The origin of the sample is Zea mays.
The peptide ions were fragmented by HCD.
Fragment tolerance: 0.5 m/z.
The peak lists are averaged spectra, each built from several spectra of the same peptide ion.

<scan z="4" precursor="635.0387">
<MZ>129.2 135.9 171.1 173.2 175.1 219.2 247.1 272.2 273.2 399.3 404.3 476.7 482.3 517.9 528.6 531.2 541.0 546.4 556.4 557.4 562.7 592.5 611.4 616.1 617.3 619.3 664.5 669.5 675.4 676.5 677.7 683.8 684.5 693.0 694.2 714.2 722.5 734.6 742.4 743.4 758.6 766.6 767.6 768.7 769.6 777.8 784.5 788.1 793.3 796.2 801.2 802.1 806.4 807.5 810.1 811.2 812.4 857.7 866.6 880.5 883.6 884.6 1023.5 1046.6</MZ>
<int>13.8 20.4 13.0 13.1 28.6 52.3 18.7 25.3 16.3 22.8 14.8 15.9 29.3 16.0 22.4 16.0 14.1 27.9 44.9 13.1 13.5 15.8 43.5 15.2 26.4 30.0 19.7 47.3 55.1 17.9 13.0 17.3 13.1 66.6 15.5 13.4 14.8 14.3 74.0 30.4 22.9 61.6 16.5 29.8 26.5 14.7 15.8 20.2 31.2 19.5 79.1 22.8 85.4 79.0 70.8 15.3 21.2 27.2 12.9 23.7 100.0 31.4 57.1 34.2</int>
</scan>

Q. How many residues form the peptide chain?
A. Number of residues: 22.

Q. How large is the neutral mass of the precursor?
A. M = (m/z − 1.00728) × 4 = 2536.126 Da.

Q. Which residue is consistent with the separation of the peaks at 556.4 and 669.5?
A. Delta = 113.1; match: leucine or isoleucine (L/I) (residue mass 113.1).

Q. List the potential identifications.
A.
* RAQAELVDYHGSGM(+15.99)SIMEM(+15.99)SHR	95%

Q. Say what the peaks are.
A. [(175.1, "y1+"), (399.3, "y3+"), (546.4, "y4+"), (675.4, "y5+"), (806.4, "y6+"), (677.7, "y12++"), (556.4, "b5+"), (669.5, "b6+"), (883.6, "b8+"), (1046.6, "b9+"), (592.5, "b10++"), (664.5, "b12++"), (693.0, "b13++"), (766.6, "b14++"), (810.1, "b15++"), (801.2, "b15-H2O++"), (857.7, "b16-H2O++"), (129.2, "a1+"), (866.6, "b16++ or b8-NH3+"), (557.4, "b5+ isotope"), (676.5, "y5+ isotope"), (884.6, "b8+ isotope")]